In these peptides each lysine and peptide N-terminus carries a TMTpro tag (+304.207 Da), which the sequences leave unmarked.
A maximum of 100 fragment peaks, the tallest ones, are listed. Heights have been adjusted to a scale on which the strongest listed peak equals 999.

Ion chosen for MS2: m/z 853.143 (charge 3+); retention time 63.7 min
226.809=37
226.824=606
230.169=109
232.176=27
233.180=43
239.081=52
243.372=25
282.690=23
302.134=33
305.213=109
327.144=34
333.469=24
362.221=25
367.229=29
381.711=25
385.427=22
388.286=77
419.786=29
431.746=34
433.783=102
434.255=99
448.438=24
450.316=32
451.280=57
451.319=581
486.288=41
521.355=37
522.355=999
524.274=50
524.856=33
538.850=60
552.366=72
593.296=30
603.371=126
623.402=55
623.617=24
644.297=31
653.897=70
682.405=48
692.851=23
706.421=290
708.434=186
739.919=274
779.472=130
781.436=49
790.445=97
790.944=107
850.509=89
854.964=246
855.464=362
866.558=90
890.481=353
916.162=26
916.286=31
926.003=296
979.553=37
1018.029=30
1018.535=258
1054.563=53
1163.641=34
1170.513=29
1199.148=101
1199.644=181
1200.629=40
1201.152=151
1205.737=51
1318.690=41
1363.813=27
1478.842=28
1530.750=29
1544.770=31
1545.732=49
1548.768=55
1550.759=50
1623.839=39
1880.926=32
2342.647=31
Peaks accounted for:
intact tag	305.213
b2²⁺	433.783
b1	434.255
y1	451.319
y2	522.355
b4²⁺	538.850
b5²⁺	603.371
y3	708.434
y4	779.472
y5	850.509
b2	866.558
y6	979.553
b13²⁺	1018.535
b5	1205.737
Top hit: EKPLESGDNEAAWAK - confident
Matched intensity: 37%
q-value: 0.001
Protein: Peptidoglycan-associated lipoprotein (pal, A0A150WS27)
Residues: 141-155
Organism: Bdellovibrio bacteriovorus

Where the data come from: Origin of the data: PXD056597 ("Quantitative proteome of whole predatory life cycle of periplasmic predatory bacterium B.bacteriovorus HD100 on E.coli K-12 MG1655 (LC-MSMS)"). Sample species: Bdellovibrio bacteriovorus HD100. Experimental condition: strain: HD100 and K-12 MG1655; material: cell pellet; genotype: wild type; medium: Ca/HEPES buffer. The sample was digested using trypsin. Which instrument? Orbitrap Fusion Lumos.